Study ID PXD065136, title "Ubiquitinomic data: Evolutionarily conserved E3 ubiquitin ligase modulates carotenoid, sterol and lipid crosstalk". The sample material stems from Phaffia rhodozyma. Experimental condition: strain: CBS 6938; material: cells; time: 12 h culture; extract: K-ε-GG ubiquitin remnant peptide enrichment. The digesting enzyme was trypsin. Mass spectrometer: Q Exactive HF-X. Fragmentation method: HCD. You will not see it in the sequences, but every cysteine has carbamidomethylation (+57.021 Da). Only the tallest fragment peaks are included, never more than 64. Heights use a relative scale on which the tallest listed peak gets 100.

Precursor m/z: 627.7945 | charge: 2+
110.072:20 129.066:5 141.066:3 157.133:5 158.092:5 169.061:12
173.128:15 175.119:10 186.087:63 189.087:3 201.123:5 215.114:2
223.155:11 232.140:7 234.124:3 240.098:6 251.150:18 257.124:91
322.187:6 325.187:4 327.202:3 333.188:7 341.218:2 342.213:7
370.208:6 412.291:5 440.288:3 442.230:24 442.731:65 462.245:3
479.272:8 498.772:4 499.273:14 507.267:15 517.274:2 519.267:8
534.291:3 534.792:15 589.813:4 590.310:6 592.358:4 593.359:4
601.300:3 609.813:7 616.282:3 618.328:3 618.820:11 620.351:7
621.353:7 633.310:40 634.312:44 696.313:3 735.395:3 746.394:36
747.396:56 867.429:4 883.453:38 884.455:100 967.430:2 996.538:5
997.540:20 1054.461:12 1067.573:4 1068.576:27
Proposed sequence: TVSGDVCVFDR 90%
Elemental formula: C52H83N15O19S; Error: +2.7 ppm; Intensity explained: 6%; Cleavages seen: 4 of 10; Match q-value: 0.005; Source protein: Nucleosome remodeling subunit caf1 nurf55 msi1 (A0A0F7SRT9); Residues: 155-165; Protein's organism: Phaffia rhodozyma
Interpreted peaks: 173.128 [a2], 1054.461 [y9], 175.119 [y1], 158.092 [y1-NH3], 201.123 [b2], 696.313 [y5], 967.430 [y8]
Probably mixed in: GQAIHINWTGR (2+, m/z 626.83): 186.087 [b2], 232.140 [y2], 257.124 [b3], 333.188 [y3], 370.208 [b4], 507.267 [b5], 519.267 [y4], 620.351 [b6], 633.310 [y5], 746.394 [y6], 883.453 [y7], 996.538 [y8], 1067.573 [y9]